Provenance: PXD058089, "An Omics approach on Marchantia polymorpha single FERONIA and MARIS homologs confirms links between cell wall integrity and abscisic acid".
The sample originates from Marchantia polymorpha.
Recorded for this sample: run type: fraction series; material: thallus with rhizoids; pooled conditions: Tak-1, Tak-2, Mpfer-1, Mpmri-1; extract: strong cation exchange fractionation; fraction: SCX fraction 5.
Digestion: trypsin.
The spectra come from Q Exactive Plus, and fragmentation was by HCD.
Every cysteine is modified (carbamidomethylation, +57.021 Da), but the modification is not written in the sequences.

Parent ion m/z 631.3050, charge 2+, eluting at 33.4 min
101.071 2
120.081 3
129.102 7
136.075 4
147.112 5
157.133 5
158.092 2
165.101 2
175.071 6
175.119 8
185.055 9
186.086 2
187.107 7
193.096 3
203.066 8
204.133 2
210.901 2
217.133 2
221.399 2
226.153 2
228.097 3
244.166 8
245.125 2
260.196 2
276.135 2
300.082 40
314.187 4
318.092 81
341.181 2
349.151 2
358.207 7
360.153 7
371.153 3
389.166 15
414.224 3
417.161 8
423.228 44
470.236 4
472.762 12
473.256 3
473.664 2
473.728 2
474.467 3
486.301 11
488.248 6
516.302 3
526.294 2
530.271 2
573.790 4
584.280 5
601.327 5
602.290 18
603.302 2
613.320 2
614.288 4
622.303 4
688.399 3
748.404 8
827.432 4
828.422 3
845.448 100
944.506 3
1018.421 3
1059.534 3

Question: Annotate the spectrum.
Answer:
147.11: y1
244.17: y2
358.21: y3
486.30: y4
601.33: y5
748.40: y6
845.45: y7
423.23: y7²⁺
472.76: y8²⁺
1059.53: y9
530.27: y9²⁺
573.79: y10²⁺
203.07: b2
318.09: b3
417.16: b4
129.10: y1-H2O
226.15: y2-H2O
341.18: y3-NH3
827.43: y7-H2O
828.42: y7-NH3
414.22: y7-H2O²⁺
185.06: b2-H2O
300.08: b3-H2O
175.07: a2
389.17: a4
622.30: precursor-H2O²⁺
217.13: internal-PF-CO
245.13: internal-PF
360.15: internal-PFD
488.25: internal-PFDK
602.29: internal-PFDKN
120.08: imm. F

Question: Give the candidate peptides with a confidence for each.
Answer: DSDVPFDKNPK (0.99)